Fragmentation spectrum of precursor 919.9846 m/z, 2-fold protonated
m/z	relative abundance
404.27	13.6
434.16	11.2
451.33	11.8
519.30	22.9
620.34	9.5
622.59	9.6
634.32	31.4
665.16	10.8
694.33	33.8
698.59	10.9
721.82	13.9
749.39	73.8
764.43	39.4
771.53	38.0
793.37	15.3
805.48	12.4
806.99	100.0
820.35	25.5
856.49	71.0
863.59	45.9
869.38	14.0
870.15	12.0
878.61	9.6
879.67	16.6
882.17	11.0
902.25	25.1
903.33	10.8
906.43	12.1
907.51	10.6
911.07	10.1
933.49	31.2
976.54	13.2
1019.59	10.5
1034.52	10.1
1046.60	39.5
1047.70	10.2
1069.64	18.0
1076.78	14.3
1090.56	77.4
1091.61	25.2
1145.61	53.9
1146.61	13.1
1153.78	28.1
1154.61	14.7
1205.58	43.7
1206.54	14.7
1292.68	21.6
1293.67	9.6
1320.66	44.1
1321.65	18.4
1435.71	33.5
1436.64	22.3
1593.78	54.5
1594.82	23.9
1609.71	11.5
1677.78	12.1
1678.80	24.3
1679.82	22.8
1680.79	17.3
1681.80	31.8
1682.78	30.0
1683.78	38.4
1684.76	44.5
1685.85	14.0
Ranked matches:
1. [TMTpro]-VDDDALLVFWDAR (near certain, 99%)
PTMs: a TMTpro tag on the N-terminus | Calculated monoisotopic mass: 1837.9535 Da | Mass error: +0.6 ppm | Bonds covered: 10 of 12 | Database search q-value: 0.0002 | Species: Homo sapiens | Precursor neutral mass: 1837.955 Da
Fragment matches:
m/z 1090.56: y9
m/z 749.39: b4
m/z 1593.78: b11
m/z 1145.61: b8
m/z 1320.66: y11
m/z 1205.58: y10
m/z 1046.60: b7
m/z 694.33: y5
m/z 1435.71: y12
m/z 634.32: b3
m/z 933.49: b6
m/z 820.35: b5
m/z 1091.61: y9 M+1
m/z 1594.82: b11 M+1
m/z 519.30: b2
m/z 1436.64: y12 M+1
m/z 1292.68: b9
m/z 1321.65: y11 M+1
m/z 793.37: y6
m/z 1206.54: y10 M+1
m/z 404.27: b1
m/z 1146.61: b8 M+1
m/z 906.43: y7
m/z 1019.59: y8
m/z 1047.70: b7 M+1
m/z 911.07: parent-H2O²⁺
m/z 1293.67: b9 M+1

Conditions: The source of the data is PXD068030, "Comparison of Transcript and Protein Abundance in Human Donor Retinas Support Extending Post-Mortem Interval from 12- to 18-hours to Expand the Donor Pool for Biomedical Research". Species: Homo sapiens. Sample details: material: retina (macular punch inferior to fovea); mixed in multiplex: post-mortem interval 12 h and 18 h, 7 donors; fraction: high pH fraction 24% acetonitrile. The protein sample was treated with trypsin for digestion. Instrument used: Orbitrap Eclipse. Fragmentation used: CID. The fragment scans are low resolution (about ±0.5 m/z).